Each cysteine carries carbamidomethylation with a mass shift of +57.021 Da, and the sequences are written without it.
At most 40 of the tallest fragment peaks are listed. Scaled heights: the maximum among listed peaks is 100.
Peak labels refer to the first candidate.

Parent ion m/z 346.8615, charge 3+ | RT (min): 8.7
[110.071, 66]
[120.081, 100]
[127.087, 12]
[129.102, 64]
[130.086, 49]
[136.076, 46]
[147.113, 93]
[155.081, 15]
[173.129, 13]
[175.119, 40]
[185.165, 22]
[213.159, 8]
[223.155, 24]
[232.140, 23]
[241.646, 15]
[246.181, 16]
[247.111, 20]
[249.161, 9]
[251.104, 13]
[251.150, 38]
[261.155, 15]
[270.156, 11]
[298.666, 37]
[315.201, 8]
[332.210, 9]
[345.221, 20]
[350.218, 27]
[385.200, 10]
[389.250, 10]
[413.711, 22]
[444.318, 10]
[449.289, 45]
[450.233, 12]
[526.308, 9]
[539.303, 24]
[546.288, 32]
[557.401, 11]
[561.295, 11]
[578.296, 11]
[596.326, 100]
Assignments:
175.12: y(1)
389.25: y(3)
526.31: y(4)
385.20: y(7)^2
413.71: y(8)^2
213.16: b(2)
185.17: a(2)
110.07: imm(H)
Candidates:
* IVGGGEHTLR: 99%
Monoisotopic mass: 1037.5618 Da
Error: +0.8 ppm
Intensity explained: 17%
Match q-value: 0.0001
Source protein: AP-4 complex subunit mu (AP4M, Q9SB50)
Taxon: Arabidopsis thaliana
Observed mass: 1037.563 Da

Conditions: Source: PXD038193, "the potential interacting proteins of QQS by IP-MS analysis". Sample source (organism): Arabidopsis thaliana. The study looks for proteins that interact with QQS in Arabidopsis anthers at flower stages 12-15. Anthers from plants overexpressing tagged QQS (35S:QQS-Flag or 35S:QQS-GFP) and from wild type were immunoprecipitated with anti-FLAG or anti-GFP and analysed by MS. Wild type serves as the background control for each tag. Sample details: material: anthers; time: flower stage 12-15; genotype: QQS overexpression (35S:QQS-GFP); extract: anti-GFP immunoprecipitation. Digestion was done with trypsin. Recorded with HCD fragmentation (instrument: LTQ).